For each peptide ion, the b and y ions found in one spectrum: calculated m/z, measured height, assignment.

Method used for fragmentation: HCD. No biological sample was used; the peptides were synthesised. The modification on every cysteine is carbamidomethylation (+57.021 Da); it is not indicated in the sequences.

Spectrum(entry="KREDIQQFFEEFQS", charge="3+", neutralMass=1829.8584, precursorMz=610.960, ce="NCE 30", peakList=[(106.050, 14, "y1"), (234.108, 8, "y2"), (381.177, 1, "y3"), (385.711, 2, "b6^2"), (449.741, 4, "b7^2"), (523.275, 13, "b8^2"), (529.273, 4, "b4"), (596.809, 17, "b9^2"), (642.357, 3, "b5"), (661.330, 32, "b10^2"), (725.852, 100, "b11^2"), (770.416, 4, "b6"), (799.386, 21, "b12^2"), (863.415, 6, "b13^2"), (898.474, 4, "b7"), (1045.542, 5, "b8"), (1192.611, 2, "b9")])

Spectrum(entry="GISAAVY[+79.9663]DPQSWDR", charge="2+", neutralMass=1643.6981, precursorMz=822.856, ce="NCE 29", peakList=[(171.113, 15, "b2"), (175.119, 10, "y1"), (258.145, 14, "b3"), (290.146, 7, "y2"), (329.182, 16, "b4"), (400.219, 22, "b5"), (476.225, 8, "y3"), (499.287, 9, "b6"), (563.257, 21, "y4"), (623.250, 18, "y9^2"), (658.769, 14, "y10^2"), (691.316, 2, "y5"), (694.288, 5, "y11^2"), (737.804, 2, "y12^2"), (742.317, 2, "b7"), (788.369, 95, "y6"), (857.344, 3, "b8"), (903.396, 36, "y7"), (1082.455, 2, "b10"), (1146.425, 100, "y8"), (1245.494, 74, "y9"), (1316.531, 50, "y10"), (1387.568, 7, "y11"), (1474.600, 8, "y12")])

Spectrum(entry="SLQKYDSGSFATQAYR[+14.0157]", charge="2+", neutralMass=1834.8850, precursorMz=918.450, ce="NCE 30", peakList=[(189.135, 9, "y1"), (201.123, 19, "b2"), (329.182, 20, "b3"), (352.198, 3, "y2"), (423.235, 5, "y3"), (620.340, 24, "b5"), (652.341, 5, "y5"), (723.378, 12, "y6"), (735.367, 13, "b6"), (754.362, 48, "y13^2"), (818.392, 16, "y14^2"), (822.399, 3, "b7"), (870.447, 17, "y7"), (957.479, 14, "y8"), (1014.500, 33, "y9"), (1101.532, 58, "y10"), (1216.559, 77, "y11"), (1379.623, 100, "y12"), (1507.718, 24, "y13")])

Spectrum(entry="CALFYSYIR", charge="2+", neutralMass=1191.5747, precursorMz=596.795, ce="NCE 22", peakList=[(175.119, 6, "y1"), (232.075, 69, "b2"), (288.203, 4, "y2"), (345.159, 83, "b3"), (424.719, 1, "y6^2"), (451.266, 6, "y3"), (481.261, 5, "y7^2"), (492.228, 19, "b4"), (538.298, 29, "y4"), (655.291, 7, "b5"), (701.362, 76, "y5"), (742.323, 2, "b6"), (848.430, 100, "y6"), (961.514, 85, "y7"), (1018.470, 1, "b8"), (1032.551, 6, "y8")])

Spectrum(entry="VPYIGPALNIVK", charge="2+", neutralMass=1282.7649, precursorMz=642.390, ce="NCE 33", peakList=[(147.113, 8, "y1"), (197.128, 29, "b2"), (246.181, 8, "y2"), (359.265, 3, "y3"), (360.192, 29, "b3"), (377.745, 3, "y7^2"), (406.255, 2, "y8^2"), (473.308, 8, "y4"), (530.297, 3, "b5"), (586.392, 5, "y5"), (592.856, 37, "y11^2"), (657.429, 2, "y6"), (698.387, 3, "b7"), (754.482, 34, "y7"), (811.504, 100, "y8"), (924.588, 51, "y9"), (1038.598, 4, "b10"), (1087.651, 29, "y10"), (1184.704, 5, "y11")])

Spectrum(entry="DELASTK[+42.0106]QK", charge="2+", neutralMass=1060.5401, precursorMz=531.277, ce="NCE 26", peakList=[(147.113, 10, "y1"), (245.077, 100, "b2"), (275.171, 4, "y2"), (358.161, 38, "b3"), (409.243, 16, "y7^2"), (429.198, 12, "b4"), (445.277, 6, "y3"), (516.230, 2, "b5"), (546.325, 13, "y4"), (633.357, 76, "y5"), (704.394, 97, "y6"), (817.478, 49, "y7")])

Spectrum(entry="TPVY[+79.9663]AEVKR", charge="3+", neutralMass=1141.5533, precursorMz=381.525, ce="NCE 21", peakList=[(175.119, 4, "y1"), (199.108, 6, "b2"), (201.645, 15, "y3^2"), (303.214, 4, "y2"), (402.282, 4, "y3"), (423.199, 21, "y6^2"), (472.734, 73, "y7^2"), (521.260, 100, "y8^2"), (602.362, 4, "y5"), (741.286, 2, "b6"), (845.392, 6, "y6")])

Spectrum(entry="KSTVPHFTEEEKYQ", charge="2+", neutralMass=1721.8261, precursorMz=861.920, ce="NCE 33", peakList=[(147.076, 100, "y1"), (216.134, 26, "b2"), (310.140, 97, "y2"), (317.182, 16, "b3"), (416.250, 87, "b4"), (438.235, 39, "y3"), (513.303, 6, "b5"), (514.264, 6, "b9^2"), (567.277, 19, "y4"), (578.785, 16, "b10^2"), (605.772, 13, "y9^2"), (643.307, 16, "b11^2"), (650.362, 23, "b6"), (654.299, 26, "y10^2"), (696.320, 6, "y5"), (707.354, 26, "b12^2"), (754.357, 6, "y12^2"), (788.886, 45, "b13^2"), (797.430, 29, "b7"), (797.873, 13, "y13^2"), (825.362, 6, "y6"), (898.478, 6, "b8"), (926.410, 16, "y7"), (1027.521, 10, "b9"), (1073.479, 19, "y8"), (1156.563, 19, "b10"), (1210.537, 13, "y9"), (1285.606, 39, "b11"), (1307.590, 64, "y10"), (1413.701, 10, "b12")])

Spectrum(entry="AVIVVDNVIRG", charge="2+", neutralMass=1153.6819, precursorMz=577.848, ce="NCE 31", peakList=[(171.113, 40, "b2"), (232.140, 7, "y2"), (284.197, 53, "b3"), (345.224, 8, "y3"), (383.265, 18, "b4"), (386.719, 2, "y7^2"), (436.253, 2, "y8^2"), (444.293, 3, "y4"), (482.334, 2, "b5"), (492.795, 2, "y9^2"), (558.336, 22, "y5"), (673.363, 45, "y6"), (772.431, 100, "y7"), (871.500, 75, "y8"), (984.584, 33, "y9")])